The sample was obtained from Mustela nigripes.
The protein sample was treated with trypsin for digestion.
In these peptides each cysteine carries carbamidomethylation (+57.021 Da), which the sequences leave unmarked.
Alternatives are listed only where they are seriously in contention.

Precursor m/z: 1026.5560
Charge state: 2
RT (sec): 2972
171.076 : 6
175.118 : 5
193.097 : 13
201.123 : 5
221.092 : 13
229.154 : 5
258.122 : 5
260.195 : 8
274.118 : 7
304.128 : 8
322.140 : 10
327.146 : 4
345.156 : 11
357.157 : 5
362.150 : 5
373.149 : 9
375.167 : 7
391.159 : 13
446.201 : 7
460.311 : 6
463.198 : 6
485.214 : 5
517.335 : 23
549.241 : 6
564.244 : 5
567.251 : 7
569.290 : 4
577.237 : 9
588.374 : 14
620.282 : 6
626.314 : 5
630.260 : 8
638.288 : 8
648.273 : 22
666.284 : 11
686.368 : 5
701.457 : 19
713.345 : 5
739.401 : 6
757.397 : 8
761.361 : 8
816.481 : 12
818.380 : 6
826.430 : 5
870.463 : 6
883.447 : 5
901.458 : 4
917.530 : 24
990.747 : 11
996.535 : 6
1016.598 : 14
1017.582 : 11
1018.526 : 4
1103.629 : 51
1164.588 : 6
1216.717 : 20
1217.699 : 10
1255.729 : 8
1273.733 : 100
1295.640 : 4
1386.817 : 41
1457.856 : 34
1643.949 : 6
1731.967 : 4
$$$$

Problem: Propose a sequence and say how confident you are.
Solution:
1) GYTSWAIGLSVTDLAGSILK (very strong)

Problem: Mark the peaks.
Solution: 193.097 [a2], 201.123 [int(LS)], 221.092 [b2], 258.122 [int(WA)], 260.195 [y2], 274.118 [int(SW)], 304.128 [b3-H2O], 322.140 [b3], 327.146 [int(SWA-H2O)], 345.156 [int(SWA)], 357.157 [int(TSW-H2O)], 375.167 [int(TSW)], 391.159 [b4-H2O], 446.201 [int(TSWA)], 460.311 [y4], 517.335 [y5], 577.237 [b5-H2O], 588.374 [y6], 638.288 [a6], 648.273 [b6-H2O], 666.284 [b6], 701.457 [y7], 761.361 [b7-H2O], 816.481 [y8], 818.380 [b8-H2O], 917.530 [y9], 1016.598 [y10], 1103.629 [y11], 1216.717 [y12], 1255.729 [y13-H2O], 1273.733 [y13], 1386.817 [y14], 1457.856 [y15], 1643.949 [y16]